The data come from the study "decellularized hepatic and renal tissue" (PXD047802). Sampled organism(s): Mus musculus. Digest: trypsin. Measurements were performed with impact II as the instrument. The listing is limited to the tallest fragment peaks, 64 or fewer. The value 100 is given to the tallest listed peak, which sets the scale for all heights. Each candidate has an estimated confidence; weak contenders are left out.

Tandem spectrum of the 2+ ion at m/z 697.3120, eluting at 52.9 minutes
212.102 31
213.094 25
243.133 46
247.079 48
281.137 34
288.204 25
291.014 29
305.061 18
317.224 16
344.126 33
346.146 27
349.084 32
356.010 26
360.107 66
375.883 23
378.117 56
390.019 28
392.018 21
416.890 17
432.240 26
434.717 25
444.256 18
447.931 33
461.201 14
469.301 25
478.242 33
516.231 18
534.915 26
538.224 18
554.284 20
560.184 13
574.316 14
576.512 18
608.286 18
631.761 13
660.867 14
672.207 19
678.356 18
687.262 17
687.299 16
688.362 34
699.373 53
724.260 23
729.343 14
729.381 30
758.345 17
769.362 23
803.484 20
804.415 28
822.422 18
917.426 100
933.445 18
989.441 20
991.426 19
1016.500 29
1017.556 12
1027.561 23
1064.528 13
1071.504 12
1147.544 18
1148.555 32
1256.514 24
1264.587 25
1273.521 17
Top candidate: MDMVNDGVEDLR, probability 55%
Measured neutral mass: 1392.609 Da
Matched peaks: 247.08 b2, 288.20 y2, 346.15 internal-DMV, 360.11 b3-H2O, 378.12 b3, 688.36 y6, 917.43 y8, 1016.50 y9, 1147.54 y10